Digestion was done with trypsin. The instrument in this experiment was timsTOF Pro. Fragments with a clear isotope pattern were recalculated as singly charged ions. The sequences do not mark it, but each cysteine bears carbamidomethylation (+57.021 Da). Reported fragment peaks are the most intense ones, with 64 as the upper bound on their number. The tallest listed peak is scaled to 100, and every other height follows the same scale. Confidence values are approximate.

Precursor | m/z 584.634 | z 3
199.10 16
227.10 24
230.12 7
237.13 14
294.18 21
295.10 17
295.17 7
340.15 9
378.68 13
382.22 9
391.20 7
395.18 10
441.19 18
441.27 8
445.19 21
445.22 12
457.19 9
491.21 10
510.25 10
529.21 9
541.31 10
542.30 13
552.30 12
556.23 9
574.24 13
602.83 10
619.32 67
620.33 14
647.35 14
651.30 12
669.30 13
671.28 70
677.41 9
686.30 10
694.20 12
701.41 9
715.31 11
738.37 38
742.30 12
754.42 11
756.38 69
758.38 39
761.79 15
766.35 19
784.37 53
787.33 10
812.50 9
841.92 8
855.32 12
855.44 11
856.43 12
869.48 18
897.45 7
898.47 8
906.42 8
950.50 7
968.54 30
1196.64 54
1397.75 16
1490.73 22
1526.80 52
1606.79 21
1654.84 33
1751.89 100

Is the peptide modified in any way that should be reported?
Nope.

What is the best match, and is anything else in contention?
PEETVDLIVHHTSFK
P(correct): 99%

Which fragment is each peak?
294.18,y2
619.32,y5
756.38,y6
855.44,y7
968.54,y8
541.31,y9²⁺
1196.64,y10
1654.84,y14
227.10,b2
457.19,b4
671.28,b6
784.37,b7
897.45,b8
738.37,y6-H2O
766.35,b7-H2O
199.10,a2
1751.89,parent
445.19,ETVD internal
856.43,y7 iso1

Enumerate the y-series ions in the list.
y2, y5, y6, y7, y8, y9, y10 and y14.